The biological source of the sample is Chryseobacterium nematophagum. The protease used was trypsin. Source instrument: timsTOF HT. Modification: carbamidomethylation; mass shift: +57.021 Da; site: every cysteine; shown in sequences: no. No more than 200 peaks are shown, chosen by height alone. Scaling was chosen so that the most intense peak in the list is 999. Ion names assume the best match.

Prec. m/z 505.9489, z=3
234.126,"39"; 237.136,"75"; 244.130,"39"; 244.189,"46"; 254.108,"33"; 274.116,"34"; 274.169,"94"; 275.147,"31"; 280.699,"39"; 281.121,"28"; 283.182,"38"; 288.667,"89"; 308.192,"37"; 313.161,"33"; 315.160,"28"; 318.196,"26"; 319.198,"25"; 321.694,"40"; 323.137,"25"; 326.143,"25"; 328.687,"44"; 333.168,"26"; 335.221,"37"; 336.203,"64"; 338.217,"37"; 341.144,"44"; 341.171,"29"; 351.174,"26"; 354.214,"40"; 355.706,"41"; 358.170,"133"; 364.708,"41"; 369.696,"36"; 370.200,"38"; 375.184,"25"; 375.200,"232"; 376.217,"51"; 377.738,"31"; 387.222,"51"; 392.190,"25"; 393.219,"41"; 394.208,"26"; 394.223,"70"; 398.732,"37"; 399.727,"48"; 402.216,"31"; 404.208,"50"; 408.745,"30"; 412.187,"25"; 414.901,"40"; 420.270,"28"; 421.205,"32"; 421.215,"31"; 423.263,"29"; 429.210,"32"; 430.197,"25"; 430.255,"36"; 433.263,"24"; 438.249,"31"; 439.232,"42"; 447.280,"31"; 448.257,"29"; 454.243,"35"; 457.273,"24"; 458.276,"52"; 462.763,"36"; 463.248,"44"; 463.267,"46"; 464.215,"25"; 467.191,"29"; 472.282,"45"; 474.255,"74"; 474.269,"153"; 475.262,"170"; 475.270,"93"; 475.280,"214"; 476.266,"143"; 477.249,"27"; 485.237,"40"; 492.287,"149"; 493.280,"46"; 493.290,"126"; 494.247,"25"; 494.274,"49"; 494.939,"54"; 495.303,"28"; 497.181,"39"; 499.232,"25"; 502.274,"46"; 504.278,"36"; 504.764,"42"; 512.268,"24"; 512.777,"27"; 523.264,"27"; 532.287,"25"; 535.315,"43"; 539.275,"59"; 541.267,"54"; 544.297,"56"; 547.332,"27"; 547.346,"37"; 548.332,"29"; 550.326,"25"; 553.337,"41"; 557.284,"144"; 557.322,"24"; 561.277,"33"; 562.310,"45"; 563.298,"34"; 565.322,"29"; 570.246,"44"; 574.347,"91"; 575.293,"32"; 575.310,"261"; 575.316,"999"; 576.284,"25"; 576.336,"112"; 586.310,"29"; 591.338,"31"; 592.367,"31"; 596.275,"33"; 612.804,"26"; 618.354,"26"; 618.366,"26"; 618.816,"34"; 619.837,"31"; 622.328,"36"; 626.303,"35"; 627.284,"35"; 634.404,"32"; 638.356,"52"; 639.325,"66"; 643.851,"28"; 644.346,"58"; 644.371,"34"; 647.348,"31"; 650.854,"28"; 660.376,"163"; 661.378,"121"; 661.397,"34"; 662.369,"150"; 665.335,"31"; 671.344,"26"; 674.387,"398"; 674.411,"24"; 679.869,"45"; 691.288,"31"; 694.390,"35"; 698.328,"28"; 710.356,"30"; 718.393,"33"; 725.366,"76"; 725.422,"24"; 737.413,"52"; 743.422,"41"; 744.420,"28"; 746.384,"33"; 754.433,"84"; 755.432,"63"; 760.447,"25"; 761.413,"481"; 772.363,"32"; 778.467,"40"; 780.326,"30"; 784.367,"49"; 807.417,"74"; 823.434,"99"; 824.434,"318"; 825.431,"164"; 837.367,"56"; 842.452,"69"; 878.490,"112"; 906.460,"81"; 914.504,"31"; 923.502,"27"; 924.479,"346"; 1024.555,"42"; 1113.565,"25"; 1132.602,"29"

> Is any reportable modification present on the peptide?
No modifications to list.

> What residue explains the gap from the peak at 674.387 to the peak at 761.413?
Subtraction gives 87.026, which matches the residue mass of serine (S) (87.032).

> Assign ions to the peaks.
375.200 is y3 +NNK; 474.269 is y4 +V; 575.316 is y5 +T; 674.387 is y6 +V; 761.413 is y7 +S; 924.479 is y8 +Y; 694.390 is y12^2; 394.223 is b3 +QKH; 592.367 is b5 +VV; 842.452 is b7 +YS; 244.130 is y2-NH3; 358.170 is y3-NH3; 328.687 is y6-H2O^2; 906.460 is y8-H2O; 475.280 is b4-H2O; 574.347 is b5-H2O; 737.413 is b6-H2O; 369.696 is b6-NH3^2; 824.434 is b7-H2O; 923.502 is b8-H2O; 1024.555 is b9-H2O; 512.777 is b9-H2O^2; 562.310 is b10-H2O^2; 619.837 is b11-NH3^2; 237.136 is int(HV); 336.203 is int(HVV); 387.222 is int(SVTV); 429.210 is int(TVNN); 475.270 is y4 M+1; 825.431 is b7-H2O M+1

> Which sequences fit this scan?
QKHVVYSVTVNNK (prob. 99%)

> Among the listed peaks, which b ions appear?
b3, b5 and b7.

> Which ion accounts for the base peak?
The ion y5 accounts for m/z 575.316: the last 5 residues (TVNNK), charge 1+.